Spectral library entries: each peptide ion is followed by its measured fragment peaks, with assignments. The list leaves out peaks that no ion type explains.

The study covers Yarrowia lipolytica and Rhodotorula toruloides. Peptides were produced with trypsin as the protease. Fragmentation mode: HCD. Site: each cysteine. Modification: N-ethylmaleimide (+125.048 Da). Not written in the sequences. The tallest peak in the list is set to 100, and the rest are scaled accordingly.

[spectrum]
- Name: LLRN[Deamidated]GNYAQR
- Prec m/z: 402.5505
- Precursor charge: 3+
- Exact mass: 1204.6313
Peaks
mz=136.0746 int=82 <imm Y>
mz=175.1178 int=49 <y1>
mz=199.1795 int=18 <a2>
mz=272.1345 int=17 <RN[Deamidated] internal>
mz=285.1667 int=10 <y2-18>
mz=286.1505 int=20 <y2-17>
mz=303.1764 int=76 <y2>
mz=374.2133 int=100 <y3>
mz=383.2757 int=11 <b3>
mz=385.2185 int=21 <LRN[Deamidated] internal>
mz=481.7243 int=18 <y8-17(2+)>
mz=490.2368 int=32 <y8(2+)>
mz=498.3024 int=13 <b4>
mz=537.2766 int=34 <y4>
mz=538.2672 int=64 <y9-17(2+)>
mz=546.7792 int=50 <y9(2+)>
mz=555.3222 int=18 <b5>
mz=641.3738 int=11 <a6>
mz=652.3404 int=9 <b6-17>
mz=669.3669 int=67 <b6>
mz=691.3204 int=9 <y6-17>
mz=708.3424 int=21 <y6>
mz=804.4324 int=12 <a7>
mz=832.4280 int=10 <b7>
Assignment confidence: very high

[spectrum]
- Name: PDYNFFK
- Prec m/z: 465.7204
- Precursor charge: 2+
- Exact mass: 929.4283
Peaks
mz=120.0804 int=26 <imm F>
mz=129.1019 int=15 <y1-18>
mz=130.0860 int=12 <y1-17>
mz=136.0755 int=3 <imm Y>
mz=147.1125 int=21 <y1>
mz=185.0920 int=21 <a2>
mz=213.0870 int=25 <b2>
mz=276.1709 int=3 <y2-18>
mz=278.1137 int=6 <YN internal>
mz=279.0983 int=2 <DY internal>
mz=294.1815 int=17 <y2>
mz=376.1515 int=6 <b3>
mz=393.1412 int=11 <DYN internal>
mz=425.1832 int=6 <YNF internal>
mz=441.2501 int=10 <y3>
mz=456.7180 int=3 <precursor-18(2+)>
mz=490.1943 int=14 <b4>
mz=540.2094 int=6 <DYNF internal>
mz=555.2942 int=10 <y4>
mz=609.2688 int=7 <a5>
mz=620.2371 int=5 <b5-17>
mz=637.2630 int=13 <b5>
mz=718.3575 int=46 <y5>
mz=756.3386 int=3 <a6>
mz=784.3350 int=3 <b6>
mz=816.3639 int=2 <y6-17>
mz=833.3842 int=100 <y6>
Assignment confidence: very high

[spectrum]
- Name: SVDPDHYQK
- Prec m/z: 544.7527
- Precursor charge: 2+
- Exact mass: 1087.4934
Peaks
mz=110.0703 int=24 <imm H>
mz=129.1010 int=20 <y1-18>
mz=130.0856 int=8 <y1-17>
mz=136.0743 int=13 <imm Y>
mz=147.1117 int=24 <y1>
mz=159.1116 int=100 <a2>
mz=187.1066 int=44 <b2>
mz=253.0922 int=13 <DH internal>
mz=302.1331 int=21 <b3>
mz=394.1891 int=46 <y6(2+)>
mz=438.2327 int=9 <y3>
mz=451.7031 int=45 <y7(2+)>
mz=575.2931 int=19 <y4>
mz=787.3723 int=83 <y6>
mz=884.3862 int=8 <y7-18>
mz=902.3978 int=57 <y7>
mz=942.3854 int=8 <b8>
Assignment confidence: very high